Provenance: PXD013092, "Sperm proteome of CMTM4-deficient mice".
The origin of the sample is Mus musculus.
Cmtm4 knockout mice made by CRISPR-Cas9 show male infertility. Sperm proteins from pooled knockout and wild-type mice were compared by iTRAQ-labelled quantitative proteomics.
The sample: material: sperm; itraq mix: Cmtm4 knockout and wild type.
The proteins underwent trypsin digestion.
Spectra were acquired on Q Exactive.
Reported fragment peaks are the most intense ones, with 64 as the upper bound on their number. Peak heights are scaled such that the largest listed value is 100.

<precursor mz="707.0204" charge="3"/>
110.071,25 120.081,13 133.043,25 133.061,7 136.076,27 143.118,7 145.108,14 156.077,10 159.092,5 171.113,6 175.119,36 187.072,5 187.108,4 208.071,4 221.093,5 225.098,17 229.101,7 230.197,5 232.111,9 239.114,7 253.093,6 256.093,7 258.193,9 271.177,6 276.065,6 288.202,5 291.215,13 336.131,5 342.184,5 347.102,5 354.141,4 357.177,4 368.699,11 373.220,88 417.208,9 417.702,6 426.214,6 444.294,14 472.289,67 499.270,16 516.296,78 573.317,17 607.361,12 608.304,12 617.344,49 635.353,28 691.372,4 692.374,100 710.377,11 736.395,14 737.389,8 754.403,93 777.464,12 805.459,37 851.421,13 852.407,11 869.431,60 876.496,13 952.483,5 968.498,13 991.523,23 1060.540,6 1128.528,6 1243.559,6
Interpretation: (itraq4)-LDVYGLADC(cam)VN(deam)HTPMLR
How sure: 99%
Close rivals: none
PTMs: an iTRAQ 4-plex tag on the N-terminus, carbamidomethylation on C9 and deamidation on N11 | Calculated monoisotopic mass: 2118.0360 Da | Matched intensity: 87% | Bond coverage: 15 of 16 | From protein: Glutathione S-transferase omega-2 (Gsto2, Q8K2Q2) | Residues: 185-201 | Species: Mus musculus | Neutral mass: 2118.039 Da | Stretches of unproven order: P14-M15
Ions assigned: 110.071 is imm(H) | 133.043 is imm(C(cam)) | 136.076 is imm(Y) | 143.118 is internal GL-CO | 145.108 is whole tag | 171.113 is internal GL | 175.119 is y1 | 187.072 is internal AD | 221.093 is internal YG | 225.098 is internal N(deam)H-CO | 229.101 is internal PM | 230.197 is a1 | 239.114 is internal HT | 253.093 is internal N(deam)H | 258.193 is b1 | 271.177 is y2-NH3 | 276.065 is internal DC(cam) | 288.202 is y2 | 336.131 is internal N(deam)HT-H2O | 342.184 is internal PML | 347.102 is internal ADC(cam) | 354.141 is internal N(deam)HT | 357.177 is internal GLAD | 368.699 is y6-H2O++ | 373.220 is b2 | 426.214 is y7-H2O++ | 444.294 is a3 | 472.289 is b3 | 499.270 is y4-NH3 | 516.296 is y4 | 607.361 is a4 | 617.344 is y5 | 635.353 is b4 | 692.374 is b5 | 736.395 is y6-H2O | 754.403 is y6 | 777.464 is a6 | 805.459 is b6 | 851.421 is y7-H2O | 852.407 is y7-NH3 | 869.431 is y7 | 876.496 is b7 | 968.498 is y8 | 991.523 is b8 | 1128.528 is y9 | 1243.559 is y10